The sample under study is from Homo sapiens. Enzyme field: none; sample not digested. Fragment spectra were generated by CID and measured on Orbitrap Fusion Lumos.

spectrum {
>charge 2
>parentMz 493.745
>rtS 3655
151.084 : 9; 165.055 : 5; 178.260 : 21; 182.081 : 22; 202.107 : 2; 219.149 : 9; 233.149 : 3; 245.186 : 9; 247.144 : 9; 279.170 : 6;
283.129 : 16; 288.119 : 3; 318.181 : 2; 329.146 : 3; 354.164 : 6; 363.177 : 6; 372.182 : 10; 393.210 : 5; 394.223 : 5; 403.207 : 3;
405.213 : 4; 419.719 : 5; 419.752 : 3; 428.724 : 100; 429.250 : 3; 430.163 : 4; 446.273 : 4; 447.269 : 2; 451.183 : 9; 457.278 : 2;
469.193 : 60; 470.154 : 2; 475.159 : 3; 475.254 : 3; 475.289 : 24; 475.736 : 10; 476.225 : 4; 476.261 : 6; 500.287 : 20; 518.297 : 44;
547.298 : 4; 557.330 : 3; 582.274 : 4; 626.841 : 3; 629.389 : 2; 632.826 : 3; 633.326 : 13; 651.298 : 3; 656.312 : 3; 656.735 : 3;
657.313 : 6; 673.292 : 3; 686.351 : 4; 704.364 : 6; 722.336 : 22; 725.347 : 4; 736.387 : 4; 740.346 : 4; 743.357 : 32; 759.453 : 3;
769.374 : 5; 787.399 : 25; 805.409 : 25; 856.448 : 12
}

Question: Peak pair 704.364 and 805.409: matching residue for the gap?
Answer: Difference 101.045, in line with threonine (T) (residue mass 101.048).

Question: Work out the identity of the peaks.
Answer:
- y1, 182.08
- a2, 219.15
- b2, 247.14
- y2, 283.13
- int DAT, 288.12
- b3, 318.18
- y3, 354.16
- b4, 405.21
- y4-H2O, 451.18
- y4, 469.19
- b5-H2O, 500.29
- b5, 518.30
- y5, 582.27
- b6, 633.33
- y6-H2O, 651.30
- b7-H2O, 686.35
- b7, 704.36
- y7-H2O, 722.34
- y7, 740.35
- b8-H2O, 787.40
- b8, 805.41

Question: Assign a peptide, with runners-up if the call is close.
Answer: FVASIDATY
Probability correct: 99%

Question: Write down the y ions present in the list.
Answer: y1, y2, y3, y4, y5 and y7.

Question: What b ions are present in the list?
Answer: b2, b3, b4, b5, b6, b7 and b8.

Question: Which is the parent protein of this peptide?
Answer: DNA replication licensing factor MCM3 (MCM3, P25205), residues 83 to 91.

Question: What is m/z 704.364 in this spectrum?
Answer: m/z: 704.364 | Ion: b7 | Description: the first 7 residues (FVASIDA), charge 1+